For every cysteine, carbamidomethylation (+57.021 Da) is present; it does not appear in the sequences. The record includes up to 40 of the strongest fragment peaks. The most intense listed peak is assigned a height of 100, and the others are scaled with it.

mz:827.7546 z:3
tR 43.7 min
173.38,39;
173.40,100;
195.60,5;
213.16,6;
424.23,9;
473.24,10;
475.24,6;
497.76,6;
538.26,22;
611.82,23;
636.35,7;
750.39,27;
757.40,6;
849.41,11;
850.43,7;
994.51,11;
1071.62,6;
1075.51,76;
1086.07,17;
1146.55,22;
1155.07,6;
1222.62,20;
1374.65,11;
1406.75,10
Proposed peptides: {"LHGVTQNPFLDLAPETW[Trp->Kynurenin]YFTK": "35%"}
Precursor neutral mass: 2480.242 Da
Identified fragments: 849.41 [y6], 1075.51 [y8], 538.26 [y8^2], 1146.55 [y9], 1374.65 [y11], 636.35 [b6], 750.39 [b7], 424.23 [b8^2], 994.51 [b9], 497.76 [b9^2], 1222.62 [b11], 611.82 [b11^2], 1406.75 [b13], 473.24 [internal PFLD]

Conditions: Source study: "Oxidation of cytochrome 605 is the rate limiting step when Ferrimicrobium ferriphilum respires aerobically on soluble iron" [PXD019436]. The sample was obtained from Ferrimicrobium acidiphilum DSM 19497. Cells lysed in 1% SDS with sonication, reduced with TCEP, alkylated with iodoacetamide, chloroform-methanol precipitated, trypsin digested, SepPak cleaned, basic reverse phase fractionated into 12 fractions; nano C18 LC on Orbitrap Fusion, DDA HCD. Conditions of this sample: run type: fraction series; strain: DSM 19497; material: cells; fraction: basic reverse phase fraction 05. Digestion: trypsin. Instrument and fragmentation method: Orbitrap Fusion, HCD.